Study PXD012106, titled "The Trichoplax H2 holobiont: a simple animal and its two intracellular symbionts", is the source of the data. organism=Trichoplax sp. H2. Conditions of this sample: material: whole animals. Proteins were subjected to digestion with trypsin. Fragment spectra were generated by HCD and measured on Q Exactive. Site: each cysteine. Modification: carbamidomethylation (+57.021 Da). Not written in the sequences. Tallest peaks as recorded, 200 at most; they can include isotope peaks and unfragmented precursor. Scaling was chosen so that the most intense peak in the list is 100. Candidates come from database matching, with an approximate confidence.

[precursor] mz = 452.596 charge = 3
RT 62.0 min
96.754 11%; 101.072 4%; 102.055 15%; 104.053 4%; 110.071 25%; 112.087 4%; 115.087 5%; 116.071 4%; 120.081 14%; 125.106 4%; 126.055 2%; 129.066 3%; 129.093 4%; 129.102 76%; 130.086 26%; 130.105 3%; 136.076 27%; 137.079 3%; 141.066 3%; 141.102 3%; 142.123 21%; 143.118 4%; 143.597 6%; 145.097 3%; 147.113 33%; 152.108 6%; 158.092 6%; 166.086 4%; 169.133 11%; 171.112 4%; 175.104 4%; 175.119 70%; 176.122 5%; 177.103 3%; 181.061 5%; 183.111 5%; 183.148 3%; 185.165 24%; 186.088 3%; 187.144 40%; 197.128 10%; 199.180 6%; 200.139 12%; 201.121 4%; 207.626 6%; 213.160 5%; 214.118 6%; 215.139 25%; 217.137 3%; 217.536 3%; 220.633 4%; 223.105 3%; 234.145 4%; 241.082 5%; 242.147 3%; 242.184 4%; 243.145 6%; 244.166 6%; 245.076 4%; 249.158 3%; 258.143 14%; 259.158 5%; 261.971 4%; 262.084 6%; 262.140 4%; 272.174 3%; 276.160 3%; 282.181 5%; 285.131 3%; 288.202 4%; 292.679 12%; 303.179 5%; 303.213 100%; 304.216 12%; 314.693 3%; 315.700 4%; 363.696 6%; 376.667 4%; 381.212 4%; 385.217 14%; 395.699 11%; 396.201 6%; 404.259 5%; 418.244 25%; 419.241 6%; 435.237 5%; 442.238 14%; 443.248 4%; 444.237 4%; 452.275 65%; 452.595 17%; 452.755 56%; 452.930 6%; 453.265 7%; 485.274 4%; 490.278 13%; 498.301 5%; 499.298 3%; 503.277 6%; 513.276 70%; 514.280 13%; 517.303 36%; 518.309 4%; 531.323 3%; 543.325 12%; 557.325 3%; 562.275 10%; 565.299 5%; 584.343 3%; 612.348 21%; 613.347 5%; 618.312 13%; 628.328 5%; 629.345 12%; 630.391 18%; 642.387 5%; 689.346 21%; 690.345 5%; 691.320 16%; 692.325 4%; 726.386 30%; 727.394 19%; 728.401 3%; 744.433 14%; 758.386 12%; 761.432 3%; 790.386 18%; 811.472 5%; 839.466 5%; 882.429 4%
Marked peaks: y1 at 175.119 | y2 at 303.213 | y2++ at 152.108 | y3 at 418.244 | y4 at 517.303 | y4++ at 259.158 | y5 at 630.391 | y5++ at 315.700 | y6 at 744.433 | b4 at 442.238 | b5 at 513.276 | b6 at 612.348 | b7 at 726.386 | b7++ at 363.696 | b8 at 839.466 | y1-NH3 at 158.092 | y2-NH3++ at 143.597 | y4-H2O at 499.298 | y9-H2O++ at 498.301 | a8 at 811.472 | p+++ at 452.595 | int. REV at 385.217 | imm E at 102.055 | imm R-NH3 at 112.087 | y1 13C at 176.122 | y2 13C at 304.216 | p+++ 13C at 452.930 | p+++ 13C2 at 453.265 | b5 13C at 514.280 | y4 13C at 518.309 | b6 13C at 613.347 | b7 13C at 727.394 | b7 13C2 at 728.401
First choice: GREVAVNLVDKR (prob. 99%)
Formula: C57H102N20O18
Calculated monoisotopic mass: 1354.7681 Da
Share of listed intensity explained: 38%
Bond coverage: 8 of 11
Protein: Uncharacterized protein (TRIADDRAFT_63499, B3RL52)
Observed mass: 1354.766 Da